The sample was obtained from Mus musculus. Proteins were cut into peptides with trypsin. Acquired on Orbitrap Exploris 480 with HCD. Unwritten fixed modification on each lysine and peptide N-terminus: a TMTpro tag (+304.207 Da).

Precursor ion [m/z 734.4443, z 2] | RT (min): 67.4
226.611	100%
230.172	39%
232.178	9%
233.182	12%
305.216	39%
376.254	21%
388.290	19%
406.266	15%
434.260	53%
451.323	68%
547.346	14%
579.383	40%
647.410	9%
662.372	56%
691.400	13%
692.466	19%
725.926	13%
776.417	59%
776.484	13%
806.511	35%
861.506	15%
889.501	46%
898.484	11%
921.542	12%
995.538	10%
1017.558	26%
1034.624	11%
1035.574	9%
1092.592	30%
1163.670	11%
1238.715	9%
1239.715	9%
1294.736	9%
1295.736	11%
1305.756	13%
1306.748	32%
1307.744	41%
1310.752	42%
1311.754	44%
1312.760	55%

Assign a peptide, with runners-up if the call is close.
ELDNLQK
Reliability: secure, 99%

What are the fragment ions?
mz,ion
305.216,tag ion
406.266,a1
434.260,b1
451.323,y1
547.346,b2
579.383,y2
662.372,b3
692.466,y3
725.926,prec-NH3^2
776.417,b4
806.511,y4
861.506,a5
889.501,b5
921.542,y5
1017.558,b6
1034.624,y6

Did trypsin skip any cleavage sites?
Missed sites: 0.

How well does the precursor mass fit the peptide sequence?
The deviation from the calculated m/z of 734.4368 is +10.3 ppm.